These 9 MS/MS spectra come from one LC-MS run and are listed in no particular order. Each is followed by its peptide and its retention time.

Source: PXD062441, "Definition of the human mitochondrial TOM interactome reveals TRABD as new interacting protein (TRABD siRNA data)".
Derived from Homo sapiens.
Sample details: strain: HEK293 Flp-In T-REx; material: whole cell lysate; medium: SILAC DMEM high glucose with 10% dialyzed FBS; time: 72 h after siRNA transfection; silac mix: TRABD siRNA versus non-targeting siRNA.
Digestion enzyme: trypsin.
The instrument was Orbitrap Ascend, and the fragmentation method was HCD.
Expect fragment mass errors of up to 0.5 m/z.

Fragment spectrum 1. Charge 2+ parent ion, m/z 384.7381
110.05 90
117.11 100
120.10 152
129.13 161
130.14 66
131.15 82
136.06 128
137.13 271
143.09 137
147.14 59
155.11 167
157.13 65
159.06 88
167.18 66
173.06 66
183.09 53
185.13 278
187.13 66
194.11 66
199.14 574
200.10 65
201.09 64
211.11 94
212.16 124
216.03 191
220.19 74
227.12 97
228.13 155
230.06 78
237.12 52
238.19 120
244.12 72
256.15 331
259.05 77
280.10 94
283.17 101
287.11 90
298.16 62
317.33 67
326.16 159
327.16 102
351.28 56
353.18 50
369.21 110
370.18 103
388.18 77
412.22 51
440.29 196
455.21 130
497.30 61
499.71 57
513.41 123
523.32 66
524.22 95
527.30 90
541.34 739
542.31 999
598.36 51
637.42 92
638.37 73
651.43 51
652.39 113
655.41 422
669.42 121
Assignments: 155.11: y1 +K(+8.01) | 256.15: y2 +T | 327.16: y3 +A | 455.21: y5 +AG | 228.13: y5^2 | 542.31: y6 +S | 655.41: y7 +L | 227.12: b2 +LL | 513.41: b6 | 137.13: y1-H2O | 238.19: y2-H2O | 199.14: a2
Plausible peptides:
1. LLSAGATK(+8.01)	almost certain
RT (min): 17.3

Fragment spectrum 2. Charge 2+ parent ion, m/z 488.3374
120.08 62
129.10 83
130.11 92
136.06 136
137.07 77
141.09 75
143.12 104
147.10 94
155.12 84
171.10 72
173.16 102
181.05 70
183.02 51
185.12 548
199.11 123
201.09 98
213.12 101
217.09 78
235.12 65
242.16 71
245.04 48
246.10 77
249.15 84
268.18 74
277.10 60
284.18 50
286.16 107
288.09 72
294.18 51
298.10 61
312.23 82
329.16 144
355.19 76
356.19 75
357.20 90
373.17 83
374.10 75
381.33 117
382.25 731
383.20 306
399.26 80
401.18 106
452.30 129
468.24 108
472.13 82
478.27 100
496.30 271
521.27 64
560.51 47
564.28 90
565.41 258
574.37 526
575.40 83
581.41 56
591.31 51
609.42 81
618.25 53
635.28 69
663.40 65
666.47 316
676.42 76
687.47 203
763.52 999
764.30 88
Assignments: 155.12: y1 +K(+8.01) | 268.18: y2 +L | 381.33: y3 +L | 452.30: y4 +A | 565.41: y5 +L | 666.47: y6 +T | 763.52: y7 +P | 382.25: y7^2 | 213.12: b2 +VI | 185.12: a2 | 496.30: a5
Plausible peptides:
1. VIPTLALLK(+8.01)	almost certain
RT (min): 62.9

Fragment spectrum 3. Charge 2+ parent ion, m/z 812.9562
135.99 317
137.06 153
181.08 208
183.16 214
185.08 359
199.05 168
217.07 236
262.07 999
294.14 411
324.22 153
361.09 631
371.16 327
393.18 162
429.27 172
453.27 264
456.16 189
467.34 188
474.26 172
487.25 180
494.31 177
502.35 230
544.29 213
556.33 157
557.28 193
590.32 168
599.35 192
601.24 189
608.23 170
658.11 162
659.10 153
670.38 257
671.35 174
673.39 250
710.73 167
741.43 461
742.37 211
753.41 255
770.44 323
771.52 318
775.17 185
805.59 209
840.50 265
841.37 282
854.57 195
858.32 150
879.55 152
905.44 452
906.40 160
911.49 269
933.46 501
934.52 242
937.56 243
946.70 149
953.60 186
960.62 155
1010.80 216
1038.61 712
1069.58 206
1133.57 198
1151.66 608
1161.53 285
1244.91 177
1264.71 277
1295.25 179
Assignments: 544.29: y4 | 673.39: y5 +E | 937.56: y7 +TY | 1038.61: y8 +T | 1151.66: y9 +L | 1264.71: y10 +L | 262.07: b2 +FN | 361.09: b3 +V | 474.26: b4 +L | 456.16: b4-H2O | 670.38: b6-H2O | 135.99: imm Y
Plausible peptides:
1. FNVLLTTYEYIIK(+8.01)	almost certain
RT (min): 71.3

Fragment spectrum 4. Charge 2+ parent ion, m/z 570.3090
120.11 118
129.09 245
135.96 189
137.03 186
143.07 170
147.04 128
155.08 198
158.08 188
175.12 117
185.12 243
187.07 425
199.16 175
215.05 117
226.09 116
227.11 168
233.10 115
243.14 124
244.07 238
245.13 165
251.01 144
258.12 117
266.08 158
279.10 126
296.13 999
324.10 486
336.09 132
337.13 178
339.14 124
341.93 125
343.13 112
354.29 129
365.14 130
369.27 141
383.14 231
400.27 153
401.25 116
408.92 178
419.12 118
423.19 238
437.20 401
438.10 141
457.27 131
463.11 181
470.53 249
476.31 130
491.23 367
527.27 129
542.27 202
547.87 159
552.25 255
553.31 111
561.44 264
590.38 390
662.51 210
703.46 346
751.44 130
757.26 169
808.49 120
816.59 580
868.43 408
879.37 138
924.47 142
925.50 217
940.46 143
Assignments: 155.08: y1 +K(+8.01) | 226.09: y2 +A | 354.29: y3 +Q | 491.23: y4 +H | 590.38: y5 +V | 703.46: y6 +L | 816.59: y7 +L | 408.92: y7^2 | 324.10: b2 +C(+57.02)Y | 437.20: b3 +L | 419.12: b3-H2O | 296.13: a2 | 561.44: parent-H2O^2 | 135.96: imm Y | 438.10: b3 M+1
Plausible peptides:
1. C(+57.02)YLLVHQAK(+8.01)	almost certain
RT (min): 28.8

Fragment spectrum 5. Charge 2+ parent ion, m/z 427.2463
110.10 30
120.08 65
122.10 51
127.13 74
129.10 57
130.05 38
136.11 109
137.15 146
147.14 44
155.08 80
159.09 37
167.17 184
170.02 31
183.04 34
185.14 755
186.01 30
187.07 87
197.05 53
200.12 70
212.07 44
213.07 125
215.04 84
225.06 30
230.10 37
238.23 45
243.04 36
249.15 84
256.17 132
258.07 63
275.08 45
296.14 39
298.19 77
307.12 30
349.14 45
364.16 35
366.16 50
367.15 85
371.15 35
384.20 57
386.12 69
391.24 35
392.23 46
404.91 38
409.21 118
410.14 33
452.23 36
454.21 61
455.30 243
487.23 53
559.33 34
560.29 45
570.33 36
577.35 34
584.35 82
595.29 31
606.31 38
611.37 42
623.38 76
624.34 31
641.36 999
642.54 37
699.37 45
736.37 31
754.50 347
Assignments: 155.08: y1 +K(+8.01) | 256.17: y2 +T | 384.20: y3 +Q | 455.30: y4 +A | 584.35: y5 +E | 641.36: y6 +G | 754.50: y7 +L | 213.07: b2 +VL | 699.37: b7 | 137.15: y1-H2O | 367.15: y3-NH3 | 623.38: y6-H2O | 736.37: y7-H2O | 452.23: b5-H2O | 185.14: a2 | 570.33: a6 | 642.54: y6 M+1
Plausible peptides:
1. VLGEAQTK(+8.01)	almost certain
RT (min): 14.6

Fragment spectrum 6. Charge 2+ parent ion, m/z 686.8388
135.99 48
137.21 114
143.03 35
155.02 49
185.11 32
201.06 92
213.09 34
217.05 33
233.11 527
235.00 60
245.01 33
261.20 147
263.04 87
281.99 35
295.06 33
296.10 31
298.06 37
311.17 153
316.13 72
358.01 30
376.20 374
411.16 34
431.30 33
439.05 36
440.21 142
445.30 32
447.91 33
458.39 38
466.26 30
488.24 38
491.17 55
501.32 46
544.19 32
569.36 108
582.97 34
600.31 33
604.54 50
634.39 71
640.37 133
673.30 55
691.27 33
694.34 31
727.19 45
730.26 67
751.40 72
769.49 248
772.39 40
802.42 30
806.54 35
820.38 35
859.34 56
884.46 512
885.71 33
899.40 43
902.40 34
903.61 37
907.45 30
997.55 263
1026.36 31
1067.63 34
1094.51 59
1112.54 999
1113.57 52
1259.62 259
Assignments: 155.02: y1 +K(+8.01) | 311.17: y3 +GV | 440.21: y4 +E | 569.36: y5 +E | 640.37: y6 +A | 769.49: y7 +E | 884.46: y8 +D | 997.55: y9 +I | 1112.54: y10 +D | 1259.62: y11 +F | 261.20: b2 +IF | 376.20: b3 +D | 137.21: y1-H2O | 751.40: y7-H2O | 1094.51: y10-H2O | 233.11: a2 | 1113.57: y10 M+1
Plausible peptides:
1. IFDIDEAEEGVK(+8.01)	almost certain
RT (min): 49.9

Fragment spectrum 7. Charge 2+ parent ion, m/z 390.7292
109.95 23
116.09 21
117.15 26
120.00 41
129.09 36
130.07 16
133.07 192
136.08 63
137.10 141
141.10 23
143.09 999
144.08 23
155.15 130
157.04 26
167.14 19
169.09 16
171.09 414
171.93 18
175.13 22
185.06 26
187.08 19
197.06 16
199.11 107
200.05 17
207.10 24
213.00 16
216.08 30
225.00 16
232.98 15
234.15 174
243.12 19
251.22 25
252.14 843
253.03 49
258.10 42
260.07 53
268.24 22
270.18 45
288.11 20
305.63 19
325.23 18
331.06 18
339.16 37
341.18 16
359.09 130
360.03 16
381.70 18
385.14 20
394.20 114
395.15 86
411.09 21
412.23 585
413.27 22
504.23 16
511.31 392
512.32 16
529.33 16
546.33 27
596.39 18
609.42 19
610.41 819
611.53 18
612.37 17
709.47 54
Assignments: 155.15: y1 +K(+8.01) | 252.14: y2 +P | 412.23: y3 +C(+57.02) | 511.31: y4 +V | 610.41: y5 +V | 709.47: y6 +V | 171.09: b2 +AV | 270.18: b3 +V | 137.10: y1-H2O | 234.15: y2-H2O | 394.20: y3-H2O | 143.09: a2 | 413.27: y3 M+1 | 512.32: y4 M+1 | 611.53: y5 M+1
Plausible peptides:
1. AVVVC(+57.02)PK(+8.01)	almost certain
RT (min): 19.7

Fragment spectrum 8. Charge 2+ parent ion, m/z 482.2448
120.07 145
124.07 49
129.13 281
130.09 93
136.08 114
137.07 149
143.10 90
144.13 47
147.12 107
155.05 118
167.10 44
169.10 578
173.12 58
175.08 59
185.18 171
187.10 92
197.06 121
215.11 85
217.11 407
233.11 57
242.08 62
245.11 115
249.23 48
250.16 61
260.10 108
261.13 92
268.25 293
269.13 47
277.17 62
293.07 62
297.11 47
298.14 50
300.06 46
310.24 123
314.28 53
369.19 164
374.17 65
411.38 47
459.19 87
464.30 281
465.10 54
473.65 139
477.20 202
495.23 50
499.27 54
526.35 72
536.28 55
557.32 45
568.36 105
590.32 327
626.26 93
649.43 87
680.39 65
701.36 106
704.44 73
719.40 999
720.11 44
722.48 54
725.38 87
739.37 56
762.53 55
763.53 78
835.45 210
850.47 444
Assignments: 185.18: y1 +R(+10.01) | 314.28: y2 +E | 477.20: y3 +Y | 590.32: y4 +L | 719.40: y5 +E | 850.47: y6 +M | 245.11: b2 +LM | 374.17: b3 +E | 167.10: y1-H2O | 297.11: y2-NH3 | 701.36: y5-H2O | 217.11: a2 | 459.19: y3-H2O or a4 | 136.08: imm Y
Plausible peptides:
1. LMELYER(+10.01)	almost certain
RT (min): 36.2

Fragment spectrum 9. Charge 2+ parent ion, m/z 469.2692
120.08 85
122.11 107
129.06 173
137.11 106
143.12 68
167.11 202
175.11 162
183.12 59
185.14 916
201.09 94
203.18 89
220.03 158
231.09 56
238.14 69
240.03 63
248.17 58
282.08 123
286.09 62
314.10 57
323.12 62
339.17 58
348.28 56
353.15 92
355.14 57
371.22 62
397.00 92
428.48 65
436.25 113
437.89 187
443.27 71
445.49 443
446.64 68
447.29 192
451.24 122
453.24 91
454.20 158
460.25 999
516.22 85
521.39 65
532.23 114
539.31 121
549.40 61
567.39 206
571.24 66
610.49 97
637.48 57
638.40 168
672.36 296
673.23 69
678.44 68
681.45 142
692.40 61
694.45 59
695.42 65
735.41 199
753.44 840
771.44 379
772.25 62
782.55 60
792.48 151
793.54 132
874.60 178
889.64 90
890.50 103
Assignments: 185.14: y1 +R(+10.01) | 371.22: y3 +AD | 571.24: y5 +SI | 286.09: y5^2 | 672.36: y6 +T | 771.44: y7 +V | 454.20: b4 | 567.39: b5 +I | 638.40: b6 +A | 753.44: b7 +D | 167.11: y1-H2O | 353.15: y3-H2O | 248.17: b2-H2O | 436.25: b4-H2O | 549.40: b5-H2O | 735.41: b7-H2O | 238.14: a2 | 339.17: a3 | 460.25: parent-H2O^2 | 673.23: y6 M+1 | 772.25: y7 M+1
Plausible peptides:
1. R(+10.01)VTSIADR(+10.01)	almost certain
RT (min): 15.0